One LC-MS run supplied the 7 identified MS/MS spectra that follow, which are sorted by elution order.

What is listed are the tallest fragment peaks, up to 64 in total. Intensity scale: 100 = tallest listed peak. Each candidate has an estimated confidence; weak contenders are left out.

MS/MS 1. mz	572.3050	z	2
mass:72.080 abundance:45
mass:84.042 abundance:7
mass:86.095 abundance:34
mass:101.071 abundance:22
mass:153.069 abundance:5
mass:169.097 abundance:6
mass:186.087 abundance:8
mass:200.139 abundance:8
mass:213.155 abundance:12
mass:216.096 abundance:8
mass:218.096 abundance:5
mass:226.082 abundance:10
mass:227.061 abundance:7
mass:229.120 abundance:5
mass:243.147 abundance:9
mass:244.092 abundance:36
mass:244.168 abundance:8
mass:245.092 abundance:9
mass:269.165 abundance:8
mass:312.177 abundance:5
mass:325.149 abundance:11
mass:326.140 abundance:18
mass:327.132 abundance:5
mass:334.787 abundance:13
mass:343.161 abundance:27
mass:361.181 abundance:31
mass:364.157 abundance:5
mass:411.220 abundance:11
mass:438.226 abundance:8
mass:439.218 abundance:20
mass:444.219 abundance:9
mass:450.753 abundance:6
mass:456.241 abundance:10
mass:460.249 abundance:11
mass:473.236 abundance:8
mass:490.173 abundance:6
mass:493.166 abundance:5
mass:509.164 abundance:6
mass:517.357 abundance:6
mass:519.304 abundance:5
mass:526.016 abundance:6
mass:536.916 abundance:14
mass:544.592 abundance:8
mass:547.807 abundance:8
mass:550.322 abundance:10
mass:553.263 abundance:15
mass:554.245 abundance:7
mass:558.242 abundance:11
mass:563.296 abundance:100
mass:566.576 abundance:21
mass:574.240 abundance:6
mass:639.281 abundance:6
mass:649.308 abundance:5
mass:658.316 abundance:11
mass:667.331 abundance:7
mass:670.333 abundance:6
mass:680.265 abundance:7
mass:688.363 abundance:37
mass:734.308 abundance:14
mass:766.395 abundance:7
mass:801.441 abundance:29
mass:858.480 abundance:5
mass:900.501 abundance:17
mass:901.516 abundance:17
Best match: QDVIDLVGER (0.99)
Modified residues: none; Theoretical neutral mass: 1142.5932 Da; Explained intensity: 61%; Order not fixed by the main ion series: Q1-D2, D5-L6, G8-R10
Interpreted peaks:
- y(3) +GER, 361.181
- y(4) +V, 460.249
- y(6) +DL, 688.363
- y(7) +I, 801.441
- y(8) +V, 900.501
- y(8)²⁺, 450.753
- b(2) +QD, 244.092
- b(3) +V, 343.161
- b(4) +I, 456.241
- b(2)-H2O, 226.082
- b(2)-NH3, 227.061
- b(3)-H2O, 325.149
- b(3)-NH3, 326.140
- b(4)-H2O, 438.226
- b(4)-NH3, 439.218
- b(5)-H2O, 553.263
- b(5)-NH3, 554.245
- b(6)-NH3, 667.331
- b(7)-NH3, 766.395
- a(1), 101.071
- a(2), 216.096
- prec-H2O²⁺, 563.296
- imm(V), 72.080
- imm(L/I), 86.095

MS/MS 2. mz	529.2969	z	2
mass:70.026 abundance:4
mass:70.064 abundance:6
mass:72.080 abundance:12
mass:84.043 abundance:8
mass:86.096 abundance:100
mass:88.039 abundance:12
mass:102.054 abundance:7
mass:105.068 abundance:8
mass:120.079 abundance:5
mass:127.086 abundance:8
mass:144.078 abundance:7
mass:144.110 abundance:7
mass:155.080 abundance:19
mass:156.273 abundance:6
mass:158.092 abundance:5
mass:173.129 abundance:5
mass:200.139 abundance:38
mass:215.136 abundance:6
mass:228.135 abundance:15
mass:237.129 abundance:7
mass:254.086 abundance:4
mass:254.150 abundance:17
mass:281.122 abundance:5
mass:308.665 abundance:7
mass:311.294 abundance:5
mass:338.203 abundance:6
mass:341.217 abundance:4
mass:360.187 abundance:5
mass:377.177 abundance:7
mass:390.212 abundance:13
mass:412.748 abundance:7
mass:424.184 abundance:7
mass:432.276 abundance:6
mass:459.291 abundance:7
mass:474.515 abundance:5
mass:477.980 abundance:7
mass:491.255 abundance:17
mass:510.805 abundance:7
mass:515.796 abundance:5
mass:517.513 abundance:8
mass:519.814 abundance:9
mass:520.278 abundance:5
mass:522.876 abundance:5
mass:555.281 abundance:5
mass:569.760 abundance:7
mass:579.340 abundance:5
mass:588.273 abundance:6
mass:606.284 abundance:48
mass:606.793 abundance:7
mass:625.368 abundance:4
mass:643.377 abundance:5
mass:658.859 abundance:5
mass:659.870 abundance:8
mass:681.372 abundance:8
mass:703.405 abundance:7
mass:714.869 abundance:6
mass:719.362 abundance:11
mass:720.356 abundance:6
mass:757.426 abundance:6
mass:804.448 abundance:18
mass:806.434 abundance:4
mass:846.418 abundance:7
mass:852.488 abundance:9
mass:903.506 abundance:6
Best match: GPVTAAETAIK (0.90)
Modified residues: none; Theoretical neutral mass: 1056.5815 Da; Explained intensity: 33%; Order not fixed by the main ion series: G1-P2, A5-E7, T8-K11
Interpreted peaks:
- y(4), 432.276
- y(7) +AAE, 703.405
- y(8) +T, 804.448
- y(9) +V, 903.506
- b(2) +GP, 155.080
- b(3) +V, 254.150
- a(2), 127.086
- imm(P), 70.064
- imm(V), 72.080
- imm(E-H2O), 84.043
- imm(L/I), 86.096
- imm(E), 102.054

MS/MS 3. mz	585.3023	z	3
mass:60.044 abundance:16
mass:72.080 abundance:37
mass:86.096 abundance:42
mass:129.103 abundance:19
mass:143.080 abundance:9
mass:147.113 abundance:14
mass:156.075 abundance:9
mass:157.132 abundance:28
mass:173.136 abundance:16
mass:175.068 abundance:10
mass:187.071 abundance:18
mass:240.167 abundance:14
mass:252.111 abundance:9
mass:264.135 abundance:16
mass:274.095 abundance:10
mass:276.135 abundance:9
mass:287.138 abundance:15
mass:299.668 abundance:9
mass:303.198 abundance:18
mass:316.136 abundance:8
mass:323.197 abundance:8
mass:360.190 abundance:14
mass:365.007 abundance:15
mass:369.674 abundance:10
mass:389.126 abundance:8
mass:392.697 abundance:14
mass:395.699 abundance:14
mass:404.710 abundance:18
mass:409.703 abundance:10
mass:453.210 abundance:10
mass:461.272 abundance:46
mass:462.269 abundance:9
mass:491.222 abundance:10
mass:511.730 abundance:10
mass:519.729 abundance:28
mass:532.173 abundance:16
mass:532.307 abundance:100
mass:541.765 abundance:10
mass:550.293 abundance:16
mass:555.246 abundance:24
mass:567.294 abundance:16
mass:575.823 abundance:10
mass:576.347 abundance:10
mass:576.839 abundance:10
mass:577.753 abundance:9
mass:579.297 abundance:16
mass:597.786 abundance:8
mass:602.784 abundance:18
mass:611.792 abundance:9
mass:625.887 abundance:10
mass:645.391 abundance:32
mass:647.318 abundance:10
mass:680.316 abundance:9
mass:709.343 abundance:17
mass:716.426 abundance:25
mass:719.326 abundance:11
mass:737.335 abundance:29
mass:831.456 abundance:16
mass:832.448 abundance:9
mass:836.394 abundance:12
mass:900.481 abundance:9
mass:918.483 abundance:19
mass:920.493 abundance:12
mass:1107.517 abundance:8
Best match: QWHDLGVSDALAGTGVK (0.99)
Modified residues: none; Theoretical neutral mass: 1752.8795 Da; Explained intensity: 59%; Order not fixed by the main ion series: Q1-L5, G13-T14, G15-V16
Interpreted peaks:
- y(1) +K, 147.113
- y(3) +GV, 303.198
- y(5) +GT, 461.272
- y(6) +A, 532.307
- y(7) +L, 645.391
- y(7)²⁺, 323.197
- y(8) +A, 716.426
- y(9) +D, 831.456
- y(10) +S, 918.483
- b(5), 680.316
- b(6) +G, 737.335
- b(7) +V, 836.394
- b(9)²⁺ +SD, 519.729
- b(10)²⁺ +A, 555.246
- b(11)²⁺ +L, 611.792
- b(12)²⁺ +A, 647.318
- y(1)-H2O, 129.103
- y(10)-H2O, 900.481
- b(6)-H2O, 719.326
- b(7)-H2O²⁺, 409.703
- b(8)-H2O²⁺, 453.210
- b(11)-H2O²⁺, 602.784
- a(6), 709.343
- prec-H2O³⁺, 579.297
- internal-DA, 187.071
- imm(S), 60.044
- imm(V), 72.080
- imm(L/I), 86.096

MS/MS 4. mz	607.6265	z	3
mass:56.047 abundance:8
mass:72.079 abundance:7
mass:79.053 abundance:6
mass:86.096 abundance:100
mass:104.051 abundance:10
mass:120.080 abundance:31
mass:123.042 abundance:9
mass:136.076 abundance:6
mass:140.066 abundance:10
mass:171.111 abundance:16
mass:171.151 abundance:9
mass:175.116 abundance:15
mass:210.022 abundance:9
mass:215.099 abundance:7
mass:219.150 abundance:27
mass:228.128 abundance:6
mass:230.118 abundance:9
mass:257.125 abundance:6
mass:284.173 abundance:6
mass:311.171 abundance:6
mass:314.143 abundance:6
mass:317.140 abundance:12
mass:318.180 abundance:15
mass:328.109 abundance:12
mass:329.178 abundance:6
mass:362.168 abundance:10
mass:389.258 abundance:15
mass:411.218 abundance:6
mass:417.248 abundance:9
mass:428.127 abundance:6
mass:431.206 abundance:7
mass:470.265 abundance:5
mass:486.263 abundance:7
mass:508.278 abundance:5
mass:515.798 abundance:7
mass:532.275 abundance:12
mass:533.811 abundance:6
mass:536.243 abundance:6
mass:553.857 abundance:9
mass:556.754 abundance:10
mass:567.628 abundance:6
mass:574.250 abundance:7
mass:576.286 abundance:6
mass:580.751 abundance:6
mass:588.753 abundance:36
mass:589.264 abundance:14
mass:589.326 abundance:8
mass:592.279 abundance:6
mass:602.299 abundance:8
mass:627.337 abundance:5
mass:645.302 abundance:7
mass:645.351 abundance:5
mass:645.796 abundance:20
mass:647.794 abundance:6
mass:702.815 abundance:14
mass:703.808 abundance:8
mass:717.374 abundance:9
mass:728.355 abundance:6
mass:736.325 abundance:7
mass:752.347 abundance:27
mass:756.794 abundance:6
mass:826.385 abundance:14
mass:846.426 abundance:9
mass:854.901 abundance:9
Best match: LGFVDLPDDLGM(ox)YGHR (0.90)
Modified residues: oxidation on M12; Theoretical neutral mass: 1819.8563 Da; Explained intensity: 47%; Order not fixed by the main ion series: L1-G2, P7-L10, G11-H15
Interpreted peaks:
- y(1) +R, 175.116
- y(6), 736.325
- y(10)²⁺, 588.753
- y(11)²⁺ +L, 645.302
- y(12)²⁺ +D, 702.815
- y(13)²⁺ +V, 752.347
- b(2) +LG, 171.111
- b(3) +F, 318.180
- b(4) +V, 417.248
- b(5) +D, 532.275
- b(6) +L, 645.351
- y(10)-CH4SO²⁺, 556.754
- internal-FVD, 362.168
- imm(V), 72.079
- imm(L/I), 86.096
- imm(M), 104.051
- imm(F), 120.080
- imm(Y), 136.076

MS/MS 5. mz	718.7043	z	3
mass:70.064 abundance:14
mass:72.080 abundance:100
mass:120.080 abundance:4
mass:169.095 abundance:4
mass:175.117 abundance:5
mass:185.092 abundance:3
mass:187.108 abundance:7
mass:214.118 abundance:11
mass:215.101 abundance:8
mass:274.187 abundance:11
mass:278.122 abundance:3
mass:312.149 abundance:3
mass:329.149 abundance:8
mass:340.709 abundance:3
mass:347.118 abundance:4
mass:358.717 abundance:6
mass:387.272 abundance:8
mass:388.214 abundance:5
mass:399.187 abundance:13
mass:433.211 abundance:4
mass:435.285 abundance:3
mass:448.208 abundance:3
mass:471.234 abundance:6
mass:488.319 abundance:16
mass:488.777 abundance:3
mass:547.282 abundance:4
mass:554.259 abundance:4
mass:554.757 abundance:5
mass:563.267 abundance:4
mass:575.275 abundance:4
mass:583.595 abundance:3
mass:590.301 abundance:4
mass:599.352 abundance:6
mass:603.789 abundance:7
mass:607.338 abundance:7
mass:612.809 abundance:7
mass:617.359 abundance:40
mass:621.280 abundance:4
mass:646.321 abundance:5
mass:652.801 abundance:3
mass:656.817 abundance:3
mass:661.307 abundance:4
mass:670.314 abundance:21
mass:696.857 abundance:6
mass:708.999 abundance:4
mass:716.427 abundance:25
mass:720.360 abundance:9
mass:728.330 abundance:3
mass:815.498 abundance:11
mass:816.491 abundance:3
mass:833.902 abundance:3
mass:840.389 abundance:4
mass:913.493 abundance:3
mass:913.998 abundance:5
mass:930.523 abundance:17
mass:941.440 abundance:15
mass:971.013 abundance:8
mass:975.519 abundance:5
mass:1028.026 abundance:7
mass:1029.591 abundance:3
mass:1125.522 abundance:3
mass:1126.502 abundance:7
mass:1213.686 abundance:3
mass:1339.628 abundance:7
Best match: VNDFVAHGTPSVDVVETLVR (0.90)
Modified residues: none; Theoretical neutral mass: 2153.1117 Da; Explained intensity: 83%; Order not fixed by the main ion series: F4-V5, H7-G8, P10-S11
Interpreted peaks:
- y(1) +R, 175.117
- y(2) +V, 274.187
- y(3) +L, 387.272
- y(4) +T, 488.319
- y(5) +E, 617.359
- y(6) +V, 716.427
- y(6)²⁺, 358.717
- y(7) +V, 815.498
- y(8) +D, 930.523
- y(9) +V, 1029.591
- y(11) +PS, 1213.686
- y(11)²⁺, 607.338
- y(17)²⁺, 913.493
- y(18)²⁺ +D, 971.013
- y(19)²⁺ +N, 1028.026
- b(2) +VN, 214.118
- b(3) +D, 329.149
- b(5) +FV, 575.275
- b(6) +A, 646.321
- b(8) +HG, 840.389
- b(9) +T, 941.440
- b(9)²⁺, 471.234
- b(11) +PS, 1125.522
- b(11)²⁺, 563.267
- b(12)²⁺ +V, 612.809
- b(13) +D, 1339.628
- b(13)²⁺, 670.314
- b(16)²⁺ +VVE, 833.902
- y(5)-H2O, 599.352
- b(11)-H2O²⁺, 554.259
- b(11)-NH3²⁺, 554.757
- b(12)-H2O²⁺, 603.789
- b(13)-H2O²⁺, 661.307
- a(5), 547.282
- internal-PS, 185.092
- internal-SV, 187.108
- internal-VD, 215.101
- internal-PSVD, 399.187
- imm(P), 70.064
- imm(V), 72.080
- imm(F), 120.080
- y(17)²⁺ M+1, 913.998

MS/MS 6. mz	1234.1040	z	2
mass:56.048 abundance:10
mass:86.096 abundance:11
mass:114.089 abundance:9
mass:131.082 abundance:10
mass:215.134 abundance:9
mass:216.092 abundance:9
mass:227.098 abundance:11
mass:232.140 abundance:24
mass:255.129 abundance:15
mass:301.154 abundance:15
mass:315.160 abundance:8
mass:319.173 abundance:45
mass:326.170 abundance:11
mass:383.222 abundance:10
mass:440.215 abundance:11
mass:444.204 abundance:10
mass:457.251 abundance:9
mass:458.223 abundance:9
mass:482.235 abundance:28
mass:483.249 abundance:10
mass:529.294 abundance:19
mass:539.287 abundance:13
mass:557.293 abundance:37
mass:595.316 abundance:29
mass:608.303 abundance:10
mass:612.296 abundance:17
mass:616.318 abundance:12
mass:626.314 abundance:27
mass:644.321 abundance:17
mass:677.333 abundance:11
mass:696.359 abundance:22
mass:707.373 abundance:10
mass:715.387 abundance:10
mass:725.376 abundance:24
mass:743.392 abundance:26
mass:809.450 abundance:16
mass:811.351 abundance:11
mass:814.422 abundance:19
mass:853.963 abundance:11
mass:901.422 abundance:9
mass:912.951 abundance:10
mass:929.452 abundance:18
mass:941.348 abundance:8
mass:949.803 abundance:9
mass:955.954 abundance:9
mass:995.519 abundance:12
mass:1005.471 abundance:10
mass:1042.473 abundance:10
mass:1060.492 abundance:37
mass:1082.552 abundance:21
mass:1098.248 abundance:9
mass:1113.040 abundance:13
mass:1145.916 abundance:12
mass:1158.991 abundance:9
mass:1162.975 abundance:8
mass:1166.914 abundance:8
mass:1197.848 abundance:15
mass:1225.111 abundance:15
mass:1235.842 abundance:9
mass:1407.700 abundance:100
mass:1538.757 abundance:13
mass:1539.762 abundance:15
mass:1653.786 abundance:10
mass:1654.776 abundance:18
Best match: EITGGVSVADMPDLSGELTLYSGR (0.99)
Modified residues: none; Theoretical neutral mass: 2466.1948 Da; Explained intensity: 67%; Order not fixed by the main ion series: E1-I2, T3-G5, P12-L14, G16-E17, G23-R24
Interpreted peaks:
- y(2) +GR, 232.140
- y(3) +S, 319.173
- y(4) +Y, 482.235
- y(5) +L, 595.316
- y(6) +T, 696.359
- y(7) +L, 809.450
- y(9) +GE, 995.519
- y(10) +S, 1082.552
- y(13) +PDL, 1407.700
- y(14) +M, 1538.757
- y(15) +D, 1653.786
- y(18)²⁺ +SVA, 955.954
- y(22)²⁺, 1113.040
- b(5), 458.223
- b(6) +V, 557.293
- b(7) +S, 644.321
- b(8) +V, 743.392
- b(9) +A, 814.422
- b(10) +D, 929.452
- b(11) +M, 1060.492
- b(3)-H2O, 326.170
- b(5)-H2O, 440.215
- b(6)-H2O, 539.287
- b(7)-H2O, 626.314
- b(8)-H2O, 725.376
- b(11)-H2O, 1042.473
- a(6), 529.294
- prec-H2O²⁺, 1225.111
- imm(L/I), 86.096
- y(14) M+1, 1539.762
- y(15) M+1, 1654.776

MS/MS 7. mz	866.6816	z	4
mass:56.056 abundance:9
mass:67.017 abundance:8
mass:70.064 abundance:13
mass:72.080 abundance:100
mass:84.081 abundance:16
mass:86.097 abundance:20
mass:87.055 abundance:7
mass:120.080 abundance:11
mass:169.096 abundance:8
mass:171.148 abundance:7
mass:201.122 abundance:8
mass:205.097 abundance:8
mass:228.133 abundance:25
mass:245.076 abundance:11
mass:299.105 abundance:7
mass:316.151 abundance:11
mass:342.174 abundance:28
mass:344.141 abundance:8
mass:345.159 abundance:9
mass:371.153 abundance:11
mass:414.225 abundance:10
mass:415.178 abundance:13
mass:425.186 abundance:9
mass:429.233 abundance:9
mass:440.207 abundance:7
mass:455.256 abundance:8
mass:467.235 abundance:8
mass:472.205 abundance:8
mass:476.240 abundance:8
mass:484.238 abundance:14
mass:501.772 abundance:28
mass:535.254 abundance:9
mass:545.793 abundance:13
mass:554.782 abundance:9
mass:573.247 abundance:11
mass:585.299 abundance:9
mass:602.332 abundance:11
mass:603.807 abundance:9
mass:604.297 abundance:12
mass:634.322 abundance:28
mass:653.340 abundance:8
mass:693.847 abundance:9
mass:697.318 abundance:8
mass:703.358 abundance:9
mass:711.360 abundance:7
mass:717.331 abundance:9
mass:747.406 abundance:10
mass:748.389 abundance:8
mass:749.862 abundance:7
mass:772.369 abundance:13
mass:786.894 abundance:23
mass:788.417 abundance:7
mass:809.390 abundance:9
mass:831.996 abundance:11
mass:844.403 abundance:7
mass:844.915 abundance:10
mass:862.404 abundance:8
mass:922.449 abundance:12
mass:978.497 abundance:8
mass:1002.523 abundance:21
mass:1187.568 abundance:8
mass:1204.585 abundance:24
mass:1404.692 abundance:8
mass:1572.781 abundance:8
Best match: LNNLFYNVEVVEDAGVDPASIDSPSALVDAMAK (0.90)
Modified residues: none; Theoretical neutral mass: 3462.6865 Da; Explained intensity: 67%; Order not fixed by the main ion series: L1-N2, Y6-V8, E9-A14, G15-V16, P18-A19, S20-I21, D22-S23, P24-A26, D29-K33
Interpreted peaks:
- y(5), 535.254
- y(6) +V, 634.322
- y(7) +L, 747.406
- y(10) +PSA, 1002.523
- y(10)²⁺, 501.772
- y(12) +DS, 1204.585
- y(14) +SI, 1404.692
- y(16) +PA, 1572.781
- y(16)²⁺, 786.894
- y(17)²⁺ +D, 844.403
- y(19)²⁺ +GV, 922.449
- b(2) +LN, 228.133
- b(3) +N, 342.174
- b(4) +L, 455.256
- b(5) +F, 602.332
- b(8) +YNV, 978.497
- y(2)-NH3, 201.122
- y(12)-NH3, 1187.568
- y(14)-H2O²⁺, 693.847
- b(5)-NH3, 585.299
- b(7)-NH3, 862.404
- internal-PA, 169.096
- internal-ED, 245.076
- internal-SID, 316.151
- internal-VED, 344.141
- internal-DPAS, 371.153
- internal-VEDA, 415.178
- internal-PASID, 484.238
- imm(P), 70.064
- imm(V), 72.080
- imm(K-NH3), 84.081
- imm(L/I), 86.097
- imm(N), 87.055
- imm(F), 120.080

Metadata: Sample from Haloferax mediterranei ATCC 33500. Conditions of this sample: strain: R-4 (ATCC 33500); material: membrane fraction (detergent micelles); genotype: wild type; treatment: anaerobic with 50 mM nitrate (denitrifying); time: 6 days anaerobic incubation; medium: 20% salt water with 0.5% yeast extract; extract: Triton X-100 solubilised membrane proteins; method: reversed-phase peptide LC, positive ESI QTOF, Auto MS/MS. Protein cleavage by trypsin. Fragmentation was done with CID.